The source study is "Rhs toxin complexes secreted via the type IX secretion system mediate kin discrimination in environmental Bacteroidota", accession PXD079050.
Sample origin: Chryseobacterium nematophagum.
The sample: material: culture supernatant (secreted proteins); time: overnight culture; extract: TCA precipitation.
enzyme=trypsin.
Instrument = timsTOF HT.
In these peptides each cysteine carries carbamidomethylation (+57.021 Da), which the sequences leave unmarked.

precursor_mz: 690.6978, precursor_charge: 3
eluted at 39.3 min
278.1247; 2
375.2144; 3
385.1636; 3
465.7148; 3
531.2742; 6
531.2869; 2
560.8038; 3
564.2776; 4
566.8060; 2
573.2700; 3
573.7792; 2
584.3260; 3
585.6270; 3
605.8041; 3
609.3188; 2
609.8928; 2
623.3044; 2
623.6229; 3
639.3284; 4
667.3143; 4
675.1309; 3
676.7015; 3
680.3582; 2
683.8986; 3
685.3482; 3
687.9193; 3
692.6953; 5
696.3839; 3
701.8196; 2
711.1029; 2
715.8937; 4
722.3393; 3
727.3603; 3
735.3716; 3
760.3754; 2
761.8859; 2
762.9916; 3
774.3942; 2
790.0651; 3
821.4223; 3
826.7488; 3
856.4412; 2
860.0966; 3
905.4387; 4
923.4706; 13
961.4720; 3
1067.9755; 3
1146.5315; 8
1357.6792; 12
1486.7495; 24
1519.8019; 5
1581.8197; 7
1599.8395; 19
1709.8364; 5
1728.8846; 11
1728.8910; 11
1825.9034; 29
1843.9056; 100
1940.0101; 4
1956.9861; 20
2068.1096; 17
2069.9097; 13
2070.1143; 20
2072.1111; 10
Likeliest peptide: LIDELQLVRDENTPADTK, probable, 90%
PTMs: none; Formula: C88H148N24O33; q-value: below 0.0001; Measured neutral mass: 2069.072 Da; Order not shown by the fragments: Q6-L7, R9-T13, P14-K18
Fragment annotation: y5 (531.2742) | y10++ (573.7792) | b5 (584.3260) | y11++ (623.3044) | y13-NH3++ (735.3716) | b13-NH3++ (761.8859) | y15-NH3++ (856.4412) | y10 (1146.5315) | y13 (1486.7495) | y14-H2O (1581.8197) | y14 (1599.8395) | y15 (1728.8846) | y16-H2O (1825.9034) | y16 (1843.9056) | y17 (1956.9861)